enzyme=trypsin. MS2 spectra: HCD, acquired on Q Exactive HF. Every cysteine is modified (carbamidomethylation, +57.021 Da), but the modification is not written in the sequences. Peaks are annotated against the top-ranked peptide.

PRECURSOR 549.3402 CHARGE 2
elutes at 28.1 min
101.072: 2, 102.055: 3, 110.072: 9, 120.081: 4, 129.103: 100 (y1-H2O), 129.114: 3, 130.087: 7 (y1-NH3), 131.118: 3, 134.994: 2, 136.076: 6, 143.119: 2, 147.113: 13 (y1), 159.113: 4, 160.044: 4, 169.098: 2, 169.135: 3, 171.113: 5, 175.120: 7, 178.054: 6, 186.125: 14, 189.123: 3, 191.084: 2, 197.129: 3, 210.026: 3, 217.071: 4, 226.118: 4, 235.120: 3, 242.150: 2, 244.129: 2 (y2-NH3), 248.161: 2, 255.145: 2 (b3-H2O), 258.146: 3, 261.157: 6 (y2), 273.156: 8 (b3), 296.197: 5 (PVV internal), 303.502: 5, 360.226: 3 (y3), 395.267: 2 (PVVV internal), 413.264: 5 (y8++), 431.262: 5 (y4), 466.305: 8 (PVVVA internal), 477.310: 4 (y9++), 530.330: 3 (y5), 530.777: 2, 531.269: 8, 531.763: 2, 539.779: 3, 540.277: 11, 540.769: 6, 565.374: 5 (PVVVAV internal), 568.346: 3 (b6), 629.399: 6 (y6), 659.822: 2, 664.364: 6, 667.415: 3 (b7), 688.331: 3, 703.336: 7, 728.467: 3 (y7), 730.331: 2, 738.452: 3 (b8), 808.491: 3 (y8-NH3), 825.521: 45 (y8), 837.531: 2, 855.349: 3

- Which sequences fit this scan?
  - SGKPVVVAVNK, 99%

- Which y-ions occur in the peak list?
  y1, y2, y3, y4, y5, y6, y7, y8 and y9.

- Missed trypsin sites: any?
  None were missed.

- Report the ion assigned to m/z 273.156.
  m/z 273.156 is b3: the first 3 residues (SGK), charge 1+.

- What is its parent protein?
  GTPase Der (der, A0ABT6THY6, Cohnella hashimotonis), residues 111 to 121.